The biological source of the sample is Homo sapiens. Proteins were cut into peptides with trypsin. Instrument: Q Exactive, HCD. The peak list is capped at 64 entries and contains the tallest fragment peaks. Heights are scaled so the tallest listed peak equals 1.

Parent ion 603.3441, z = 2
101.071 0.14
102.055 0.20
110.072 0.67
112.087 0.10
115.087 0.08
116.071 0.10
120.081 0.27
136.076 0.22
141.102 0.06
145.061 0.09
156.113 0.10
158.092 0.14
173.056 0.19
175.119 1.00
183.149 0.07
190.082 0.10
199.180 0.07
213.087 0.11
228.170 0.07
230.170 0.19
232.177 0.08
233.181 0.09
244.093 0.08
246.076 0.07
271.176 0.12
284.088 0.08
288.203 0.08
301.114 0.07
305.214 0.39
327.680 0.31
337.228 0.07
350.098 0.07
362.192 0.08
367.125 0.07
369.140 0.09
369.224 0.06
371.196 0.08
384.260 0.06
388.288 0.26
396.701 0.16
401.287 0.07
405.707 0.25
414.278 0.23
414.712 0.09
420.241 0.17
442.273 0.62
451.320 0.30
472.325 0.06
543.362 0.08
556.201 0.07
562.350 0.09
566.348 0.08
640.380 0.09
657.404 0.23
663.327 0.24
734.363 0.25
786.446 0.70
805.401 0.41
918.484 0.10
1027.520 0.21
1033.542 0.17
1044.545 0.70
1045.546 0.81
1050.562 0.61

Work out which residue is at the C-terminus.
R, arginine.

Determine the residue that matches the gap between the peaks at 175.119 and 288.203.
The spacing comes out at 113.084. That corresponds to leucine or isoleucine (L/I), residue mass 113.084.

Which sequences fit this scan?
(tmtpro)-DENAALIR
ID confidence: near certain, 99%
Other candidates: nothing close

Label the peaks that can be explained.
imm E	102.055
imm R-NH3	112.087
y1-NH3	158.092
y1	175.119
y2-NH3	271.176
y2	288.203
tag ion	305.214
y3-NH3	384.260
y3	401.287
b1	420.241
y4	472.325
y5	543.362
y6-NH3	640.380
y6	657.404
b3	663.327
b4	734.363
y7	786.446
b5	805.401
b6	918.484

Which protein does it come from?
Protein phosphatase 1 regulatory subunit 12C (PPP1R12C, Q9BZL4), residues 768 to 775.